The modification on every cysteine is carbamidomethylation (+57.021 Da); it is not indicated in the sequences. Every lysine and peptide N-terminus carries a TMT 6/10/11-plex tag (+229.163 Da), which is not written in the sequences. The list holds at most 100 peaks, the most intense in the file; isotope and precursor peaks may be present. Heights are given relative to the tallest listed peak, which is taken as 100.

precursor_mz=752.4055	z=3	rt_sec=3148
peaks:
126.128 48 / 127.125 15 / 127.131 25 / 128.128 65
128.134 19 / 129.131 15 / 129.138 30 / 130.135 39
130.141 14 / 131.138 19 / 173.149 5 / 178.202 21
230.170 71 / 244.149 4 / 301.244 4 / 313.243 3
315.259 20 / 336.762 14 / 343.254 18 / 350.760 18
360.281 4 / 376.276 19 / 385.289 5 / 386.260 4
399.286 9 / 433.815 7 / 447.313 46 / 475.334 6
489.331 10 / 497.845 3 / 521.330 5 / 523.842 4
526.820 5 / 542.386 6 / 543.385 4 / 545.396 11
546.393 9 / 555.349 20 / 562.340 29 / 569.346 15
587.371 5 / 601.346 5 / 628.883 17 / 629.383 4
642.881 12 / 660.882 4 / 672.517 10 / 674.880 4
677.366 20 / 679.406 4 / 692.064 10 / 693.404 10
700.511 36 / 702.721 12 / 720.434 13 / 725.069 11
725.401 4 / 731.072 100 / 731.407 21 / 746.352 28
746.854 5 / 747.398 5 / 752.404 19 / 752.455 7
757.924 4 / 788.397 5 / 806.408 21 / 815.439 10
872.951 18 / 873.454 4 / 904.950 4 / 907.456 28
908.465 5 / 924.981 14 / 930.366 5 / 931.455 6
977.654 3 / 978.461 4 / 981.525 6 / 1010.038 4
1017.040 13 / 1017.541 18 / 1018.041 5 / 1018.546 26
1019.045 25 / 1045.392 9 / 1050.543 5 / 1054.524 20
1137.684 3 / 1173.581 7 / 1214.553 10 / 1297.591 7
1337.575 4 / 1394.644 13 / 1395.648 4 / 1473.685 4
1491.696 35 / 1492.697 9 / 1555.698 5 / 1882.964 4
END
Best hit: IKPPM[Oxidation]CFTEDDAK
Assignment confidence: confident, 99%
Modified residues: oxidation on M5
Precursor error: +0.0 ppm
Explained intensity: 64%
Backbone bonds with an ion: 11 of 12
From protein: Ethanolamine-phosphate phospho-lyase (Etnppl, Q8BWU8)
Measured neutral mass: 2254.195 Da
Order not fixed by the main ion series: P4-M5
Marked peaks:
  126.128 reporter
  127.125 reporter
  127.131 reporter
  128.128 reporter
  128.134 reporter
  129.131 reporter
  129.138 reporter
  130.135 reporter
  130.141 reporter
  131.138 reporter
  230.170 cleaved tag
  315.259 a1
  343.254 b1
  350.760 b2^2
  376.276 y1
  399.286 b3^2
  447.313 y2
  521.330 b5^2
  562.340 y3
  601.346 b6^2
  672.517 a2
  674.880 b7^2
  677.366 y4
  700.511 b2
  731.072 p-CH4SO^3
  731.407 p-CH4SO^3 M+1
  752.404 p^3
  788.397 y5-H2O
  806.408 y5
  904.950 b11^2
  907.456 y6
  908.465 y6 M+1
  977.654 b5-CH4SO
  1054.524 y7
  1137.684 b6-CH4SO
  1214.553 y8
  1297.591 y9-CH4SO
  1394.644 y10-CH4SO
  1395.648 y10-CH4SO M+1
  1491.696 y11-CH4SO
  1492.697 y11-CH4SO M+1
  1555.698 y11

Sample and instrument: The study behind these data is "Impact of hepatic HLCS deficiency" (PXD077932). The analysed material came from Mus musculus. Conditions of this sample: run type: fraction series; material: liver; genotype: Hlcs floxed; time: 24 h fasted; tmt mix: eGFP-injected control and iCre-injected Hlcs liver knockout; fraction: 8. Enzymatic digestion was performed using trypsin. Fragment spectra were generated by HCD and measured on Orbitrap Fusion Lumos.